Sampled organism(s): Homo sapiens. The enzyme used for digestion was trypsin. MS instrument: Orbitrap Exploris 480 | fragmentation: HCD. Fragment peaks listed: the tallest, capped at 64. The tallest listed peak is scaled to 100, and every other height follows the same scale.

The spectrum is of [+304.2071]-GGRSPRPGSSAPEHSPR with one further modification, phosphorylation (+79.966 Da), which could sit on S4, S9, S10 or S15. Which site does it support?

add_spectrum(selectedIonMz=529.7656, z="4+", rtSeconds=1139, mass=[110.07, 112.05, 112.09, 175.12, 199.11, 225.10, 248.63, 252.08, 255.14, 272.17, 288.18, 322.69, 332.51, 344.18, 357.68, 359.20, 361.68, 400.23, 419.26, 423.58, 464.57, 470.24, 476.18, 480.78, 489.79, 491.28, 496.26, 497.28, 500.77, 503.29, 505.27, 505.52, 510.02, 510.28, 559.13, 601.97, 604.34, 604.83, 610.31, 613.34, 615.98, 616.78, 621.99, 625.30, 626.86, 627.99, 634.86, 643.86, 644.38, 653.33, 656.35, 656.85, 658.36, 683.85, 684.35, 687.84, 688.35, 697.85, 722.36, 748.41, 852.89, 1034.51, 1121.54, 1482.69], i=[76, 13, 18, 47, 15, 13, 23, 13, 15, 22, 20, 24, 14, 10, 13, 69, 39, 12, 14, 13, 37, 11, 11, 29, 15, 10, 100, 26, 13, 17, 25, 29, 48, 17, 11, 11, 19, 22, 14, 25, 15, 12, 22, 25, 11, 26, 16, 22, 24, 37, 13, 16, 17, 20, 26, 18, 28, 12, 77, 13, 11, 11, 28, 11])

Result: site S4, [+304.2071]-GGRS[+79.9663]PRPGSSAPEHSPR. Placement on S4 fits b_6^3+ at 332.51, y_13^2+ at 687.84 and y_11 at 1121.54; placement on S9 does not. b_6^3+ at 332.51, y_13^2+ at 687.84 and y_11 at 1121.54 will fit S4 but will not fit S10. There is a fit between y_3 at 359.20, y_6^2+ at 361.68 and y_4 at 496.26 and S4, and none between y_3 at 359.20, y_6^2+ at 361.68 and y_4 at 496.26 and S15.

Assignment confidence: 0.99
Ions assigned: imm H at 110.07; imm R-NH3 at 112.09; y_1 at 175.12; int HS at 225.10; y_4^2+ at 248.63; y_2-NH3 at 255.14; y_2 at 272.17; b_3^2+ at 288.18; b_4-H3PO4^2+ at 322.69; b_6^3+ at 332.51; y_3 at 359.20; y_6^2+ at 361.68; b_2 at 419.26; y_4 at 496.26; parent-H3PO4^4+ at 505.27; parent-H3PO4^4+ 13C at 505.52; b_10-H3PO4^2+ at 613.34; y_5 at 625.30; b_4-H3PO4 at 644.38; b_10-H2O^2+ at 653.33; y_13^2+ at 687.84; y_13^2+ 13C at 688.35; b_11^2+ at 697.85; y_6 at 722.36; y_11 at 1121.54